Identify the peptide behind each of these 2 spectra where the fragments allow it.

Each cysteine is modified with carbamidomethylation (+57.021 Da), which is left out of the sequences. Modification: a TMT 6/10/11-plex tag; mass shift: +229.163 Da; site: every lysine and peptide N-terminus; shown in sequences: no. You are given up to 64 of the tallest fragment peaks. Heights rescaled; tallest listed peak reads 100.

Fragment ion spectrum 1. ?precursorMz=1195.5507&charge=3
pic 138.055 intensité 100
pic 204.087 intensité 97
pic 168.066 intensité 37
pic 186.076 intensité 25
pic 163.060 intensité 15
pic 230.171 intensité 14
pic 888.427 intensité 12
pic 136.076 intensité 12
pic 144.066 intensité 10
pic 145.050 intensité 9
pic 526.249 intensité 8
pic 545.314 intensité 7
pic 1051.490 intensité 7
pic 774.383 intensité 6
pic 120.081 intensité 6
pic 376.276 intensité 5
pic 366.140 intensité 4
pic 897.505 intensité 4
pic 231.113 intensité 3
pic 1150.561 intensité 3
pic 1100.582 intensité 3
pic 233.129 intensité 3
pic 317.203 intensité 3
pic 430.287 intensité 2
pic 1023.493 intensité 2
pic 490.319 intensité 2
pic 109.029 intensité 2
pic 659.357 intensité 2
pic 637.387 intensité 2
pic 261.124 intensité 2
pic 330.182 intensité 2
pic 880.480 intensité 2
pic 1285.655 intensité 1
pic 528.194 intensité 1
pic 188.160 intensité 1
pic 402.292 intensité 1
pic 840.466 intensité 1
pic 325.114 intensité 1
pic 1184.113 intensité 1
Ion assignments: no ion series assigned
Assignment: no reliable match

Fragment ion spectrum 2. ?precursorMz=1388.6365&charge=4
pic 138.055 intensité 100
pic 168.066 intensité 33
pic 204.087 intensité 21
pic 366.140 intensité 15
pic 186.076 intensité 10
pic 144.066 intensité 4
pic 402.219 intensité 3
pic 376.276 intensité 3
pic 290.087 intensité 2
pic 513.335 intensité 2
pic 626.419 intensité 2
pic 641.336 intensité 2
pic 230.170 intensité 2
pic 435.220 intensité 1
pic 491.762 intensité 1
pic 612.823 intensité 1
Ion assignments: no ion series assigned
Assignment: unassigned

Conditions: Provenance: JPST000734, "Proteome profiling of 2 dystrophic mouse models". The sample material stems from Mus musculus. Proteome profiling of tibialis anterior muscle from wild-type C57BL/6 mice and two dystrophin-deficient Duchenne muscular dystrophy models (mdx and mdx52) at three ages, with three mice per group. Each age was analysed as one TMT10 set containing all three genotypes, then fractionated by peptide isoelectric focusing. Conditions of this sample: strain: C57BL/6 background; material: tibialis anterior muscle; health: mixed: healthy and Duchenne muscular dystrophy models; multiplexed genotypes: wild type, mdx, mdx52 (3 mice each); fraction: IEF fraction 28. Digestion was done with trypsin. Which instrument and fragmentation? Q Exactive and HCD.